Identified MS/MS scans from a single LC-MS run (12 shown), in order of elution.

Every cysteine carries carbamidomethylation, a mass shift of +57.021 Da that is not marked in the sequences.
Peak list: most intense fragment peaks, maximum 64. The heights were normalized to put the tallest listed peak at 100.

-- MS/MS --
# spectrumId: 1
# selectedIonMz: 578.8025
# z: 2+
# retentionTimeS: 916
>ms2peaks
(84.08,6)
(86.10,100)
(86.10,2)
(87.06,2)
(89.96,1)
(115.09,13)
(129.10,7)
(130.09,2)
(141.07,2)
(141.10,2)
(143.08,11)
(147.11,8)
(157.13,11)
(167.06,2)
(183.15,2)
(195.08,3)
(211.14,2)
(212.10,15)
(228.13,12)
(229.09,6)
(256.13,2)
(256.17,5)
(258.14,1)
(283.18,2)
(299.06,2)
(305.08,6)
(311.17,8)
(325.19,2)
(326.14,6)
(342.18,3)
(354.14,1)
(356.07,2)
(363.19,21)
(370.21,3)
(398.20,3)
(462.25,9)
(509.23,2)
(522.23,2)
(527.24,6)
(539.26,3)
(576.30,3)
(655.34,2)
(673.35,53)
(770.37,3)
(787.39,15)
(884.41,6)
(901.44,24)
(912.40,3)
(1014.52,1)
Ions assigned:
147.11,y1
363.19,y3
462.25,y4
576.30,y5
673.35,y6
787.39,y7
901.44,y8
1014.52,y9
143.08,b2
256.17,b3
370.21,b4
129.10,y1-H2O
130.09,y1-NH3
258.14,y2-H2O
655.34,y6-H2O
770.37,y7-NH3
884.41,y8-NH3
115.09,a2
212.10,int NP
228.13,int IN
229.09,int NN
311.17,int PNV
342.18,int INN
398.20,int PNVS
84.08,imm K-NH3
86.10,imm L/I
87.06,imm N
Possible identities: {"AAINNPNVSEK": 0.99}

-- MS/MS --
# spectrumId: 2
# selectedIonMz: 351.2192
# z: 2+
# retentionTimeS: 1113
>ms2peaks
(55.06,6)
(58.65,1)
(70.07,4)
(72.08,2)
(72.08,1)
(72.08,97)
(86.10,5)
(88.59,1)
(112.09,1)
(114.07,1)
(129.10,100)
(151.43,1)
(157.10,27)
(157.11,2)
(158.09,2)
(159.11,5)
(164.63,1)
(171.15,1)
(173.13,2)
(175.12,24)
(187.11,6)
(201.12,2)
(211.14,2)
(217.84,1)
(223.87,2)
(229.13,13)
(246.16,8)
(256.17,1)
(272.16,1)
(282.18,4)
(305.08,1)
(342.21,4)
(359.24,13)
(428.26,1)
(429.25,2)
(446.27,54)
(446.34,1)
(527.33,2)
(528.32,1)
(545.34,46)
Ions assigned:
175.12,y1
246.16,y2
359.24,y3
446.27,y4
545.34,y5
157.10,b2
256.17,b3
158.09,y1-NH3
229.13,y2-NH3
428.26,y4-H2O
429.25,y4-NH3
527.33,y5-H2O
129.10,a2
342.21,parent-H2O 2+
159.11,int VS-CO
173.13,int SL-CO
187.11,int VS
201.12,int SL
272.16,int SLA
72.08,imm V
86.10,imm L/I
112.09,imm R-NH3
Possible identities: {"GVVSLAR": 0.99}

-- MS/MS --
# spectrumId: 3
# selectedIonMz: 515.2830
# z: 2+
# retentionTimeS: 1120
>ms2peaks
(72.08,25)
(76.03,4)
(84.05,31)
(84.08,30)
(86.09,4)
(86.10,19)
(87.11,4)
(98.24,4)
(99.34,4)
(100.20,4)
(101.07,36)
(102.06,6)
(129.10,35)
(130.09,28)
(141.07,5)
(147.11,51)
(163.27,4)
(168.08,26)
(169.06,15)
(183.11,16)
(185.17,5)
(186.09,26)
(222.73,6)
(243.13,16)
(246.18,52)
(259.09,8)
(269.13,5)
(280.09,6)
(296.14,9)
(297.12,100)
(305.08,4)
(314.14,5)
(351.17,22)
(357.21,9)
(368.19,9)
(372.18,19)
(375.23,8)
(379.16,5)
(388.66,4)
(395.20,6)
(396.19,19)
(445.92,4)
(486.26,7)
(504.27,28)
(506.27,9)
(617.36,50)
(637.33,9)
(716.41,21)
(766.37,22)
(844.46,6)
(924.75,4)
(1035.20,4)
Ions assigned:
147.11,y1
246.18,y2
375.23,y3
504.27,y4
617.36,y5
716.41,y6
844.46,y7
186.09,b2
314.14,b3
129.10,y1-H2O
130.09,y1-NH3
357.21,y3-H2O
486.26,y4-H2O
168.08,b2-H2O
169.06,b2-NH3
296.14,b3-H2O
297.12,b3-NH3
395.20,b4-H2O
396.19,b4-NH3
637.33,b6-H2O
766.37,b7-H2O
101.07,a1
506.27,parent-H2O 2+
243.13,int LE
259.09,int EE
372.18,int LEE
72.08,imm V
84.05,imm E-H2O
84.08,imm K-NH3
86.10,imm L/I
102.06,imm E
Possible identities: {"QGQVLEEVK": 0.99}

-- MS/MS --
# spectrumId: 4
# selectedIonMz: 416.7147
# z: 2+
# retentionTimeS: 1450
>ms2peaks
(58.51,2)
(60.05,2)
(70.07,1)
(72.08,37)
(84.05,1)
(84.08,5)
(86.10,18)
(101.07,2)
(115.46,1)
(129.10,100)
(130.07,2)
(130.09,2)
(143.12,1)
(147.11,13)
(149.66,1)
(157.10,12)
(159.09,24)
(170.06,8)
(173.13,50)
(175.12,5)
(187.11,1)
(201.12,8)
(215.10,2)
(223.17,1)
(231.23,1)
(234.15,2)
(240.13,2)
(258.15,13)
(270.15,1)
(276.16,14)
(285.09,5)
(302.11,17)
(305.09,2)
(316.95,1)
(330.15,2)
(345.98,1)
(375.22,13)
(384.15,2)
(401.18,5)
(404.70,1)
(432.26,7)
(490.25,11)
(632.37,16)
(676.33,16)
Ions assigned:
147.11,y1
276.16,y2
375.22,y3
490.25,y4
676.33,y5
157.10,b2
130.09,y1-NH3
258.15,y2-H2O
330.15,y5-NH3 2+
129.10,a2
187.11,int DV-CO
215.10,int DV
302.11,int WD
401.18,int VWD
72.08,imm V
84.05,imm E-H2O
84.08,imm K-NH3
159.09,imm W
Possible identities: {"GVWDVEK": 0.99}

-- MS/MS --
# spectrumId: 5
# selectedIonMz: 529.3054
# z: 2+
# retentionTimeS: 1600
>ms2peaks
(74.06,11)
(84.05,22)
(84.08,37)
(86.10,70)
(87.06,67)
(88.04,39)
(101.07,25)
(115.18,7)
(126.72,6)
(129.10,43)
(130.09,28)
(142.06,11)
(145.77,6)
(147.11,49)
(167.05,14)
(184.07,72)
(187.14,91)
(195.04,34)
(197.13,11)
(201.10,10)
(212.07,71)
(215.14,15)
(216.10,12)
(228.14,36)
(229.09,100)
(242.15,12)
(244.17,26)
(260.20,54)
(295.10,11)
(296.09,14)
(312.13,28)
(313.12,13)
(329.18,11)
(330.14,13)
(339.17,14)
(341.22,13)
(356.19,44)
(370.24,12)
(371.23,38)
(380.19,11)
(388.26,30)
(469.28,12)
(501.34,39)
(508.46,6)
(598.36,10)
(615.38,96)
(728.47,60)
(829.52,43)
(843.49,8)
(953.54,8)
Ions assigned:
147.11,y1
260.20,y2
388.26,y3
501.34,y4
615.38,y5
728.47,y6
829.52,y7
229.09,b2
330.14,b3
129.10,y1-H2O
130.09,y1-NH3
370.24,y3-H2O
371.23,y3-NH3
598.36,y5-NH3
212.07,b2-NH3
312.13,b3-H2O
313.12,b3-NH3
87.06,a1
201.10,a2
187.14,int TI-CO
197.13,int TI-H2O
215.14,int TI
216.10,int NT
228.14,int IN
242.15,int LQ
329.18,int NTI
341.22,int INL
356.19,int NLQ
469.28,int INLQ
74.06,imm T
84.05,imm Q-NH3
84.08,imm K-NH3
86.10,imm L/I
101.07,imm Q
Possible identities: {"NNTINLQLK": 0.99}

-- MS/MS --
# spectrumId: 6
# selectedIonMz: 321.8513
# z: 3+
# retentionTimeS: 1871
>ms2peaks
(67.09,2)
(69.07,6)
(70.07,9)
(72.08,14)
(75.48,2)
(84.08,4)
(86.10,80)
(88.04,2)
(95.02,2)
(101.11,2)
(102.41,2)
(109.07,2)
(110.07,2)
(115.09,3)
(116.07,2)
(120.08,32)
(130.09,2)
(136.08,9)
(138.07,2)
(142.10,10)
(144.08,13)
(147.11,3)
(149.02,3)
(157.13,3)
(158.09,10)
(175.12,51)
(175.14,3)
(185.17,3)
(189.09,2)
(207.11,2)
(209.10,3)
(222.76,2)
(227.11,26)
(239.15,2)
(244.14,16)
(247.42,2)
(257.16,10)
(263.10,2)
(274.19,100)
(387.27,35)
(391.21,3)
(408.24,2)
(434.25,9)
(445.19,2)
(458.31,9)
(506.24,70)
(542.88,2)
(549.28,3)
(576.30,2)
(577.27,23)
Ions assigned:
175.12,y1
274.19,y2
387.27,y3
458.31,y4
244.14,b2
391.21,b3
506.24,b4
577.27,b5
158.09,y1-NH3
257.16,y2-NH3
227.11,b2-NH3
549.28,a5
263.10,int FD
72.08,imm V
86.10,imm L/I
88.04,imm D
120.08,imm F
Possible identities: {"SRFDAIVR": 0.99}

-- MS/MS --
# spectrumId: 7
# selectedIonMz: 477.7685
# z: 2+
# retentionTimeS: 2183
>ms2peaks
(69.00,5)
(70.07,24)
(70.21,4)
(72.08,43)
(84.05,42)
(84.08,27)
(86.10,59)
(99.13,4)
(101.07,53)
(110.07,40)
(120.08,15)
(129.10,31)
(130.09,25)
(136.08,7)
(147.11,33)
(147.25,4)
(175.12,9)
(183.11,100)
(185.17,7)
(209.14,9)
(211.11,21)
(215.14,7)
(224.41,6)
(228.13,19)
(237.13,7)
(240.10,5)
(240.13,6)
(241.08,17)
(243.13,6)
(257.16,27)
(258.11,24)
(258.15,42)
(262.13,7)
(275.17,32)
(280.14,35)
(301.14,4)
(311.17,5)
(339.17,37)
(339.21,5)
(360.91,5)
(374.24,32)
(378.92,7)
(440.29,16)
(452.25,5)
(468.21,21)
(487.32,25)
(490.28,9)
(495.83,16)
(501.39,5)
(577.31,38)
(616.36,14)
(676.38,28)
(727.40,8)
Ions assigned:
147.11,y1
275.17,y2
374.24,y3
487.32,y4
616.36,y5
211.11,b2
339.17,b3
468.21,b4
129.10,y1-H2O
130.09,y1-NH3
257.16,y2-H2O
258.15,y2-NH3
727.40,y6-NH3
84.05,a1
183.11,a2
311.17,a3
215.14,int EL-CO
228.13,int VQ
240.10,int QE-H2O
243.13,int EL
258.11,int QE
72.08,imm V
84.08,imm K-NH3
86.10,imm L/I
101.07,imm Q
Possible identities: {"(-17.03)-QVQELVQK": 0.99}

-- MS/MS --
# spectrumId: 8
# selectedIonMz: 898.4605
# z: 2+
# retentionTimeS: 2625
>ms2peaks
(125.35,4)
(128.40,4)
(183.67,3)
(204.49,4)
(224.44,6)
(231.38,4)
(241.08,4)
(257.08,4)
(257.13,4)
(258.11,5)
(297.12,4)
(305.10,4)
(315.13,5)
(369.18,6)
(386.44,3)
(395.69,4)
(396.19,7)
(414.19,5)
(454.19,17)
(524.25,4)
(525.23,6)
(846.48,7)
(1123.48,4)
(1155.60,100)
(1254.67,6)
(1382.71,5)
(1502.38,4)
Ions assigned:
846.48,y8
1155.60,y11
1254.67,y12
1382.71,y14
258.11,b2
315.13,b3
414.19,b4
241.08,b2-NH3
297.12,b3-H2O
396.19,b4-H2O
454.19,b5-NH3
524.25,b6-H2O
525.23,b6-NH3
Possible identities: {"QEGVGAVPPDSLAAESIR": 0.90}

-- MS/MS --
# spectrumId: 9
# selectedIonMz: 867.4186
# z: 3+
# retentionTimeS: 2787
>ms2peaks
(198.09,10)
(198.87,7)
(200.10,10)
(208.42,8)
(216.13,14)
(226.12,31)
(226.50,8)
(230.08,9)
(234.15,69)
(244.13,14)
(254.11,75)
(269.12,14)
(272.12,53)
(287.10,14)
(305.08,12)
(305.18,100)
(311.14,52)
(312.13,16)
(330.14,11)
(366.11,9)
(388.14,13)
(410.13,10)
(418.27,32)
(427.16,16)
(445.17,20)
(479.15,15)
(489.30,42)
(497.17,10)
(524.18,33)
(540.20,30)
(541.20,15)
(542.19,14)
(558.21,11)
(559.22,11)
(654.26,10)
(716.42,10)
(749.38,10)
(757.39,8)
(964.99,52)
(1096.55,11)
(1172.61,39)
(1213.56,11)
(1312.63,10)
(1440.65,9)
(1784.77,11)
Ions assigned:
234.15,y2
305.18,y3
418.27,y4
489.30,y5
716.42,y7
1172.61,y11
757.39,y14 2+
964.99,y18 2+
272.12,b3
558.21,b6
216.13,y2-H2O
254.11,b3-H2O
311.14,b4-H2O
540.20,b6-H2O
541.20,b6-NH3
654.26,b7-H2O
244.13,a3
200.10,int QA
230.08,int ND
269.12,int NPG
287.10,int GND
330.14,int GTGN
388.14,int TGND
Possible identities: {"(+42.01)-AGTGNDNPGNFANRPTEEVQAIASK": 0.90}

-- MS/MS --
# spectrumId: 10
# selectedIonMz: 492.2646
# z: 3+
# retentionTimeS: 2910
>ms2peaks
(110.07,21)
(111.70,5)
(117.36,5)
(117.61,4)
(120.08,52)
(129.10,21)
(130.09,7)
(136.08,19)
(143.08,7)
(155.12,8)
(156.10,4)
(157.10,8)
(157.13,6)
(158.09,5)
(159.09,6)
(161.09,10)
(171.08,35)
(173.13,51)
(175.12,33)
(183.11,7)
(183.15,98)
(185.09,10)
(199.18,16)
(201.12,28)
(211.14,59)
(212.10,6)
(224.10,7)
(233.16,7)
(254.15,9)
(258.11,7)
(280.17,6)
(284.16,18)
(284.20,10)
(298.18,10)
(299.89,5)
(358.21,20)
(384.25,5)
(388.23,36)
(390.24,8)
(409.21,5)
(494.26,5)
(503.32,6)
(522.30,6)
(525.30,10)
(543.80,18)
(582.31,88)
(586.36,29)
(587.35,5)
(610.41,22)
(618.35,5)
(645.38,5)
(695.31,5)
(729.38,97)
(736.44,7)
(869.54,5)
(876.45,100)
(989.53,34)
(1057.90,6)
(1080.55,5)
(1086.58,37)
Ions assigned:
175.12,y1
388.23,y4
582.31,y6
729.38,y7
876.45,y8
989.53,y9
1086.58,y10
543.80,y10 2+
201.12,b2
158.09,y1-NH3
183.11,b2-H2O
284.16,b3-H2O
173.13,a2
129.10,int GV-CO
157.10,int GV
183.15,int PL-CO
185.09,int SP
211.14,int PL
280.17,int SPL-H2O
298.18,int SPL
358.21,int PLF
110.07,imm H
120.08,imm F
Possible identities: {"LSTSPLFFGHGGVR": 0.99}

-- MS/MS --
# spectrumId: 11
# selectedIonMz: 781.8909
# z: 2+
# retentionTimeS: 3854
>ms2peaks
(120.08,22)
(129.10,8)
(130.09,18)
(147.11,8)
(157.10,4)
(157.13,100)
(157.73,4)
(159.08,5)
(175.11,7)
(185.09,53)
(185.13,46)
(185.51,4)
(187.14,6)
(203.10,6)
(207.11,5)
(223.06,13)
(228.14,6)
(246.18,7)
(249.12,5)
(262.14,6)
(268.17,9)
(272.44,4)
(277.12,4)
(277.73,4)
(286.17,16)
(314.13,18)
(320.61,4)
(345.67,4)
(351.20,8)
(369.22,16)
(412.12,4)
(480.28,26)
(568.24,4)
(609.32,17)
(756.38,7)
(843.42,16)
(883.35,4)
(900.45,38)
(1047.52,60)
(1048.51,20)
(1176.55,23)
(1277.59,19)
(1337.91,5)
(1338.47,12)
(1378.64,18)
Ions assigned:
147.11,y1
246.18,y2
480.28,y4
609.32,y5
756.38,y6
843.42,y7
900.45,y8
1047.52,y9
1176.55,y10
1277.59,y11
1378.64,y12
185.13,b2
286.17,b3
129.10,y1-H2O
130.09,y1-NH3
268.17,b3-H2O
369.22,b4-H2O
157.13,a2
175.11,int TT-CO
185.09,int TT-H2O
203.10,int TT
249.12,int EF-CO
277.12,int EF
120.08,imm F
Possible identities: {"AITTEFGSFESFVK": 0.99}

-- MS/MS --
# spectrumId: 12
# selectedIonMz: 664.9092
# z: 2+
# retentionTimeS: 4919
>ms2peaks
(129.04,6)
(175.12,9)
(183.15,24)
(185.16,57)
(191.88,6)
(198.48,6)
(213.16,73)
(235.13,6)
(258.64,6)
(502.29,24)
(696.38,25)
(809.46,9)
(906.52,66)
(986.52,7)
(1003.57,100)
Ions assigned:
175.12,y1
696.38,y5
809.46,y6
906.52,y7
1003.57,y8
502.29,y8 2+
213.16,b2
185.16,a2
Possible identities: {"VLLPPINFLFR": 0.99}

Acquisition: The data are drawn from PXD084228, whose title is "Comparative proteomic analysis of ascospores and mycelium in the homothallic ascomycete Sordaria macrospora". Source species: Sordaria macrospora. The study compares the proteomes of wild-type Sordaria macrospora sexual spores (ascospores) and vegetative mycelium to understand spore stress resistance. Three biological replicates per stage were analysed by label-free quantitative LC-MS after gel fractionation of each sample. Conditions of this sample: genotype: wild type; medium: SWG medium. Enzymatic digestion was performed using trypsin. Fragment spectra were generated by HCD and measured on Q Exactive HF.